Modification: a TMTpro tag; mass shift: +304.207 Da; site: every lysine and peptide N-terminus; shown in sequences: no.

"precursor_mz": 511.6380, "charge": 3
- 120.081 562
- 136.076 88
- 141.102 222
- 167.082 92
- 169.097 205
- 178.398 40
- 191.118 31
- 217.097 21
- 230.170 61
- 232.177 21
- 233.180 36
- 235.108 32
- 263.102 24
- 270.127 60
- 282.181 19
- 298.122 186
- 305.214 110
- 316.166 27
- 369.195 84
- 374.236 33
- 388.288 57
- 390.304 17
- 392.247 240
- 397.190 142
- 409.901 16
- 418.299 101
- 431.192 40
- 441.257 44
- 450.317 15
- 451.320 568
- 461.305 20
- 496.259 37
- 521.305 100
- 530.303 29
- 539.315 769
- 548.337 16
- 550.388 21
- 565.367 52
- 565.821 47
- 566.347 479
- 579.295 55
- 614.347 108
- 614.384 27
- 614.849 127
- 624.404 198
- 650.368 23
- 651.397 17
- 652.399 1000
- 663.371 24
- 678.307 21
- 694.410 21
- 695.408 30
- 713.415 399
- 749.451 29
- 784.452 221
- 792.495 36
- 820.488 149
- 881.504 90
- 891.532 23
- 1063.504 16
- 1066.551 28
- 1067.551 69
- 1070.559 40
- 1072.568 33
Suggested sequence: SFLPAFDK
Reliability: confident
Mods: only the fixed ones; Molecular formula: C61[13C]14H115N11[15N]4O18; Share of listed intensity explained: 74%; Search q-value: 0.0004; Taxon: Saccharomyces cerevisiae; Precursor neutral mass: 1531.892 Da; Order not fixed by the main ion series: none
Ions assigned:
immonium F: 120.081
PA-CO internal: 141.102
PA internal: 169.097
FD-CO internal: 235.108
FD internal: 263.102
LPA internal: 282.181
intact tag: 305.214
PAF internal: 316.166
b1: 392.247
PAFD internal: 431.192
y5 2+: 441.257
y1: 451.320
b2-H2O: 521.305
b2: 539.315
y2-H2O: 548.337
y2: 566.347
a3: 624.404
b3: 652.399
y3-H2O: 695.408
y3: 713.415
b4: 749.451
y4: 784.452
a5: 792.495
b5: 820.488
y5: 881.504

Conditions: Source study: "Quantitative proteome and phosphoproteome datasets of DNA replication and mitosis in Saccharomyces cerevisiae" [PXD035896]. The material is from Saccharomyces cerevisiae. Protease for the digest: trypsin. Tandem mass spectra were obtained by HCD.